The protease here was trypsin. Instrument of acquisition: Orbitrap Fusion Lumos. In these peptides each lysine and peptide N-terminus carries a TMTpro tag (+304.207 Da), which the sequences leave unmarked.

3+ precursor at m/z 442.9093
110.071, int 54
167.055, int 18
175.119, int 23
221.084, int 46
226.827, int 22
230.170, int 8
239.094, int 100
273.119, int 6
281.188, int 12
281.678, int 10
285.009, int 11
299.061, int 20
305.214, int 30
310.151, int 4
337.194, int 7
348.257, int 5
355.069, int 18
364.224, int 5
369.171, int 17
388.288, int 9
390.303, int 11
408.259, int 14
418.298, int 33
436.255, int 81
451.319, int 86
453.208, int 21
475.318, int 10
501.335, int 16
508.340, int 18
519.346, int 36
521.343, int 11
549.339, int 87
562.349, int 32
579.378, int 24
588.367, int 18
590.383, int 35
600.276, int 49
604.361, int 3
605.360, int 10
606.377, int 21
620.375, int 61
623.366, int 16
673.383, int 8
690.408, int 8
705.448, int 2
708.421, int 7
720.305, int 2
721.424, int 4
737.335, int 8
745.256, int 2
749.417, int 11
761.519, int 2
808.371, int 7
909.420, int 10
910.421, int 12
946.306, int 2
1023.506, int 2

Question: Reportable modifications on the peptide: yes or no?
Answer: No.

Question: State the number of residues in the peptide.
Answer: Peptide length = 8 residues.

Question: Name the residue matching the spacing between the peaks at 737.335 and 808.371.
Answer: The interval measures 71.036 and matches alanine (A), residue mass 71.037.

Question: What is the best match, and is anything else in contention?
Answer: LTAHFYDR (0.99)

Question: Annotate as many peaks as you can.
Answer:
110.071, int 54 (imm H)
167.055, int 18 (none)
175.119, int 23 (y1)
221.084, int 46 (none)
226.827, int 22 (none)
230.170, int 8 (none)
239.094, int 100 (none)
273.119, int 6 (y2-NH3)
281.188, int 12 (none)
281.678, int 10 (none)
285.009, int 11 (none)
299.061, int 20 (none)
305.214, int 30 (intact tag)
310.151, int 4 (int. TAH)
337.194, int 7 (none)
348.257, int 5 (none)
355.069, int 18 (none)
364.224, int 5 (b4²⁺)
369.171, int 17 (y5²⁺)
388.288, int 9 (none)
390.303, int 11 (a1)
408.259, int 14 (none)
418.298, int 33 (b1)
436.255, int 81 (none)
451.319, int 86 (none)
453.208, int 21 (y3)
475.318, int 10 (none)
501.335, int 16 (b2-H2O)
508.340, int 18 (none)
519.346, int 36 (b2)
521.343, int 11 (none)
549.339, int 87 (none)
562.349, int 32 (none)
579.378, int 24 (none)
588.367, int 18 (none)
590.383, int 35 (b3)
600.276, int 49 (y4)
604.361, int 3 (none)
605.360, int 10 (none)
606.377, int 21 (none)
620.375, int 61 (none)
623.366, int 16 (none)
673.383, int 8 (none)
690.408, int 8 (none)
705.448, int 2 (none)
708.421, int 7 (none)
720.305, int 2 (y5-NH3)
721.424, int 4 (none)
737.335, int 8 (y5)
745.256, int 2 (none)
749.417, int 11 (none)
761.519, int 2 (none)
808.371, int 7 (y6)
909.420, int 10 (y7)
910.421, int 12 (y7 M+1)
946.306, int 2 (none)
1023.506, int 2 (none)

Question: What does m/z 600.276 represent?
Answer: m/z 600.276 represents y4, namely the last 4 residues (FYDR), charge 1+.

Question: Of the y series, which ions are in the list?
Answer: y1, y3, y4, y5, y6 and y7.